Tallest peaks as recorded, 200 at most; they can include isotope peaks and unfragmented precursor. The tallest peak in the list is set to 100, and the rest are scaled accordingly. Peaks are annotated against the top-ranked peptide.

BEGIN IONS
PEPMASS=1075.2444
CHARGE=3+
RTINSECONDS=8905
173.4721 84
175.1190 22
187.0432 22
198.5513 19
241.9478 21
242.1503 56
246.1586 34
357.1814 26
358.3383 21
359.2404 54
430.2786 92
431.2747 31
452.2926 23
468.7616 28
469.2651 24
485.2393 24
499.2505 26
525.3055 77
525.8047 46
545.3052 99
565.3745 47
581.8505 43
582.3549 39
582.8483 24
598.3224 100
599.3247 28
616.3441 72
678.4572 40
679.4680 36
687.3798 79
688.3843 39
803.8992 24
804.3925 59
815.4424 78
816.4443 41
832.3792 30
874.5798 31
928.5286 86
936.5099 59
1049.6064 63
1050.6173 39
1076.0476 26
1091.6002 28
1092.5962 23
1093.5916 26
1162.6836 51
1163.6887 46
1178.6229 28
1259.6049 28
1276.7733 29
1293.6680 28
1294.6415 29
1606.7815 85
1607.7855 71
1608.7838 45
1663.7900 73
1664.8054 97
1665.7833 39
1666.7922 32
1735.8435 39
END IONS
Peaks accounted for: y1 = 175.12 | y2 = 246.16 | y3 = 359.24 | y4 = 430.28 | y5 = 545.31 | y6 = 616.34 | y7 = 687.38 | y8 = 815.44 | y9 = 928.53 | y10 = 1091.60 | y11 = 1178.62 | y12 = 1293.67 | y15 = 1606.78 | y15(2+) = 803.90 | y16 = 1663.79 | b2 = 242.15 | b4 = 499.25 | b5 = 598.32 | b8 = 936.51 | b9 = 1049.61 | b10 = 1162.68 | internal EQV = 357.18 | internal QEQV = 485.24 | internal PQLLL = 565.37 | internal PQLLLL = 678.46 | b5 iso1 = 599.32 | y7 iso1 = 688.38 | y8 iso1 = 816.44 | b9 iso1 = 1050.62 | y10 iso1 = 1092.60 | y10 iso2 = 1093.59 | b10 iso1 = 1163.69 | y15 iso1 = 1607.79 | y15 iso2 = 1608.78 | y16 iso1 = 1664.81
Candidate: IQEQVPQLLLLLTAGPSEDSYLQAAN[Deamidated]ALAR (high)
Intensity explained: 68%
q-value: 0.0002
Measured neutral mass: 3222.711 Da
Order taken from the database: I1-Q2, E3-Q4, P6-L8, L11-A14, P16-E18

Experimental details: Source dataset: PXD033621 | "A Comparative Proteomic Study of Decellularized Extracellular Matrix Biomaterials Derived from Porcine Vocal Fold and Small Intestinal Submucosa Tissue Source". The sample was obtained from Sus scrofa. Sample details: material: vocal fold; treatment: decellularized. Proteolysis was carried out with trypsin. Instrument: Orbitrap Fusion.